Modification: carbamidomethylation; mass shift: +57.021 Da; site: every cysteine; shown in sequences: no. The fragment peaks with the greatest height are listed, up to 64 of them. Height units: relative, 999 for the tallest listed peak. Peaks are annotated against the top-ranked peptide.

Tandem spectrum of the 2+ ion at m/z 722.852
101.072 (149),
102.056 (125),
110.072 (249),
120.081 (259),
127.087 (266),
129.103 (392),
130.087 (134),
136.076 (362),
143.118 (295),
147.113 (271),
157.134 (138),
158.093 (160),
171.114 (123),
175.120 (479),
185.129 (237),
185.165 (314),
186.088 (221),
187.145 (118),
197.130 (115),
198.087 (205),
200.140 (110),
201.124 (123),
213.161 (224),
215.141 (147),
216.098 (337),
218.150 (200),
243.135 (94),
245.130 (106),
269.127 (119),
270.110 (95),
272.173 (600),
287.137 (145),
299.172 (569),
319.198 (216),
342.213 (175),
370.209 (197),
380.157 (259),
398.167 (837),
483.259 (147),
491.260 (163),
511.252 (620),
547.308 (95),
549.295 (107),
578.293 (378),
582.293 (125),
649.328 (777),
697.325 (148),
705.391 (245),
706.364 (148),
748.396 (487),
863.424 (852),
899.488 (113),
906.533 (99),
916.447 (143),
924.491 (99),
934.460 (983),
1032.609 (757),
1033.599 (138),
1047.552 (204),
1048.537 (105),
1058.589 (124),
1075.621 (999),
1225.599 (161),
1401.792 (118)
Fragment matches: 175.12: y1+, 491.26: y5+, 578.29: y6+, 649.33: y7+, 748.40: y8+, 863.42: y9+, 934.46: y10+, 1047.55: y11+, 270.11: b3+, 398.17: b4+, 511.25: b5+, 582.29: b6+, 697.33: b7+, 158.09: y1-NH3+, 916.45: y10-H2O+, 380.16: b4-H2O+, 483.26: a5+, 198.09: int(ASG-H2O), 216.10: int(ASG), 269.13: int(ASQ-H2O), 287.14: int(ASQ), 101.07: imm(Q)
Proposed sequence: (pyro)-QASQLADVASGTASR
Confidence in the match: very high, 99%
Other possibilities: none close
Bonds covered: 9 of 14; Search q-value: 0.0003; Source protein: Tar ligand binding domain-containing protein (HWQ14_08770, A0A7H8UEC8); Residues: 321-335; Protein's organism: Enterobacter cloacae; Precursor neutral mass: 1443.689 Da

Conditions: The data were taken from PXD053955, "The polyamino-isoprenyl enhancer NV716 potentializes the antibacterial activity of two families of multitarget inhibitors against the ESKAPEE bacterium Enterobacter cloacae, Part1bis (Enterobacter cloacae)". Organism of origin: Enterobacter cloacae. Sample conditions: strain: ATCC 23355; material: cell lysate; extract: streptavidin enrichment of click-labelled proteins. Protein cleavage by trypsin. Spectra were acquired on Q Exactive Plus. The peak lists were processed by MaxQuant, which moves fragments of known charge to their 1+ m/z.